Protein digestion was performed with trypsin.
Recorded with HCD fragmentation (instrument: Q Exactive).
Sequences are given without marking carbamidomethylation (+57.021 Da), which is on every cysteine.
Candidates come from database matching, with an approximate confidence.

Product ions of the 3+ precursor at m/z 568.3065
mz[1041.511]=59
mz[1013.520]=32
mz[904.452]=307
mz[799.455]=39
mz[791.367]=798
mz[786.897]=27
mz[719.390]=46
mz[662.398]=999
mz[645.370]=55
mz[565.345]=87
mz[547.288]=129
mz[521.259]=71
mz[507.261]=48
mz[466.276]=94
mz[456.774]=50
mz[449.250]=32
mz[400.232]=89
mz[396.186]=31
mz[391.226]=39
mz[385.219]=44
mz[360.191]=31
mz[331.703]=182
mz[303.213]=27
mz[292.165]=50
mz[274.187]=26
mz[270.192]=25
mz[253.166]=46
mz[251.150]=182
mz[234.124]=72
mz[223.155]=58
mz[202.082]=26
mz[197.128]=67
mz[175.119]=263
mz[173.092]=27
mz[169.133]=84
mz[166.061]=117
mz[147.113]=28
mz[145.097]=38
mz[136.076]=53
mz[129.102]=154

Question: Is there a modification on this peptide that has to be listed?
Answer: No, there is none to report.

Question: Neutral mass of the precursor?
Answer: Using (m/z − 1.00728) × 3, the mass is 1701.898 Da.

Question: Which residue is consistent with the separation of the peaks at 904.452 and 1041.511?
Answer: The interval measures 137.059 and matches histidine (H), residue mass 137.059.

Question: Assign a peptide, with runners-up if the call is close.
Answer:
1) LRDQYDIHPVYKR - very strong

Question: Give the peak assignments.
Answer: 136.076 immonium Y, 169.133 int(PV-CO), 175.119 y1, 197.128 int(PV), 223.155 int(IH-CO), 251.150 int(IH), 253.166 b2-NH3, 270.192 b2, 292.165 int(YK), 303.213 y2, 331.703 y5++, 360.191 int(PVY), 385.219 b3, 396.186 b6++, 400.232 y6++, 449.250 y3-NH3, 456.774 y7++, 466.276 y3, 521.259 b8++, 565.345 y4, 645.370 y5-NH3, 662.398 y5, 786.897 y12-NH3++, 791.367 b6, 799.455 y6, 904.452 b7, 1013.520 a8, 1041.511 b8